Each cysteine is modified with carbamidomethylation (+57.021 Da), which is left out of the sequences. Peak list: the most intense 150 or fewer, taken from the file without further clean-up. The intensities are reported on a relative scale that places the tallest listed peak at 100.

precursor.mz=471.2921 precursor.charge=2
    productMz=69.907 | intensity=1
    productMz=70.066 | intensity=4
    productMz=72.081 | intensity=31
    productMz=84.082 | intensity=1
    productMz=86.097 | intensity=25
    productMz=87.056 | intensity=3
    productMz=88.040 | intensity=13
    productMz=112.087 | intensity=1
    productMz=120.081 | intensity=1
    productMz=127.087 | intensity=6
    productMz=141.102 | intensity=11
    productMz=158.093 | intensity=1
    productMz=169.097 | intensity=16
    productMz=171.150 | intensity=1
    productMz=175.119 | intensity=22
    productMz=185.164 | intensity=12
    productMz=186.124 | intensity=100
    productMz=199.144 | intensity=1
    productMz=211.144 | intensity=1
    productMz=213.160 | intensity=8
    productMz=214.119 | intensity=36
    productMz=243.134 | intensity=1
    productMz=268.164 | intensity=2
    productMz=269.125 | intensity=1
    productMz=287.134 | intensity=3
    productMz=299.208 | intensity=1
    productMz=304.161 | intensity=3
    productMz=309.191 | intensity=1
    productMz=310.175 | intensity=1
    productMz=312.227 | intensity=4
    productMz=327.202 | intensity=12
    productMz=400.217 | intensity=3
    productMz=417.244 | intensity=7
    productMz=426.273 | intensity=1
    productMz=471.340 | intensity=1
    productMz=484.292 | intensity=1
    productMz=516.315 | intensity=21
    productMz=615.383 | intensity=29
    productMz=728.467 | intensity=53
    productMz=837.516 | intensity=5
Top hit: NVLVVIER - 99%
Elemental formula: C42H76N12O12
Monoisotopic mass: 940.5706 Da
Precursor mass error: -1.0 ppm
Explained intensity: 86%
Bonds covered: 6 of 7
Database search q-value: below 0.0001
Protein: Large ribosomal subunit protein uL4 (rplD, A0A4Y4B138)
Annotated peaks:
175.119: y1
304.161: y2
417.244: y3
516.315: y4
615.383: y5
728.467: y6
214.119: b2
327.202: b3
426.273: b4
158.093: y1-17
287.134: y2-17
400.217: y3-17
309.191: b3-18
310.175: b3-17
87.056: a1
186.124: a2
299.208: a3
171.150: VV-28 internal
185.164: VL-28 internal
199.144: VV internal
213.160: VL internal
243.134: IE internal
312.227: VLV internal
72.081: Imm-V
86.097: Imm-L/I
112.087: Imm-R-17

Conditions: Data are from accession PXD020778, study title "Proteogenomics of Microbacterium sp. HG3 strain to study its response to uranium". The biological material was derived from Microbacterium sp. Sample details: strain: HG3. The sample was digested using trypsin. The experiment used Q Exactive HF as its mass spectrometer.